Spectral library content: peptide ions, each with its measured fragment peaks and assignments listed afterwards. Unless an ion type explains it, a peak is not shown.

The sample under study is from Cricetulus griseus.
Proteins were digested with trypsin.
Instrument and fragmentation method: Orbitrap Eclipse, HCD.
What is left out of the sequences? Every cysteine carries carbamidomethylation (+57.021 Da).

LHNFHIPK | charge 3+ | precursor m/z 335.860
110.071 <94> [H immonium]
120.081 <31> [F immonium]
129.102 <91> [y1-H2O]
130.086 <27> [y1-NH3]
147.113 <42> [y1]
223.156 <20> [a2]
226.155 <27> [y2-H2O]
244.166 <100> [y2]
251.151 <38> [b2]
298.165 <14> [y7³⁺]
325.164 <12> [b5²⁺]
357.250 <9> [y3]
365.194 <15> [b3]
399.178 <38> [int. HNF]
512.263 <14> [b4]
536.237 <39> [int. HNFH]
621.326 <24> [a5]
649.321 <25> [b5]
Posterior probability: 0.99